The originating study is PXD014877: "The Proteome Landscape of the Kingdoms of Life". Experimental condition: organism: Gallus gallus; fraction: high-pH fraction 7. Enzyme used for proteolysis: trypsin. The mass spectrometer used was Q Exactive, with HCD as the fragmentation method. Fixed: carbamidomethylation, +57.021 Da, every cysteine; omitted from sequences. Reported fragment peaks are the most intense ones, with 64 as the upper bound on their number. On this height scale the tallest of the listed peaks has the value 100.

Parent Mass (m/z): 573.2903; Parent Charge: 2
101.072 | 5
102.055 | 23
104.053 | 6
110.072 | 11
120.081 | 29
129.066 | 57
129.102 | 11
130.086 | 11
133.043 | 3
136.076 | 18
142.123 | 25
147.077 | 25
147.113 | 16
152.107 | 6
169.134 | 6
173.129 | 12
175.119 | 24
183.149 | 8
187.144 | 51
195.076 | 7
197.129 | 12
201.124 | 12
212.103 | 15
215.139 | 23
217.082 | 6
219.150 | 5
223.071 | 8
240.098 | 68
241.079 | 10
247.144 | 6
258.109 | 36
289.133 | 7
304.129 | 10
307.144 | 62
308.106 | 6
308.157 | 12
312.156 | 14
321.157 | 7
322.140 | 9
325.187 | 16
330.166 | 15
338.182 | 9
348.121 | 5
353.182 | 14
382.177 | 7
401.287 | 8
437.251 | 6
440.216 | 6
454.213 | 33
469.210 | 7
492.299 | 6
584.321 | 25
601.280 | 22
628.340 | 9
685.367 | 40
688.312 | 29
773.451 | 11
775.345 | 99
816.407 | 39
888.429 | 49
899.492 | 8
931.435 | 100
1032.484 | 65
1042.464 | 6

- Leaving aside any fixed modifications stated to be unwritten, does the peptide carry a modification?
  No modification to report.

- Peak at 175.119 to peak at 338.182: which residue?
  Here the gap is 163.063, a match for tyrosine (Y) with its residue mass of 163.063.

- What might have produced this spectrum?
  - ITDMTFVYR | 90%

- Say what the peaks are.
  175.119 -> y1 | 338.182 -> y2 | 437.251 -> y3 | 584.321 -> y4 | 685.367 -> y5 | 816.407 -> y6 | 931.435 -> y7 | 1032.484 -> y8 | 215.139 -> b2 | 330.166 -> b3 | 321.157 -> y2-NH3 | 197.129 -> b2-H2O | 312.156 -> b3-H2O | 187.144 -> a2 | 348.121 -> internal-TDM | 104.053 -> immonium M | 120.081 -> immonium F | 136.076 -> immonium Y

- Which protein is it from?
  G-rich RNA sequence binding factor 1 (GRSF1, A0A8V0XM09, Gallus gallus), residues 250 to 258.

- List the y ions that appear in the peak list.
  y1, y2, y3, y4, y5, y6, y7 and y8.

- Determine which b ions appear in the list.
  b2 and b3.

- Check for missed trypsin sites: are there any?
  Missed cleavages: none.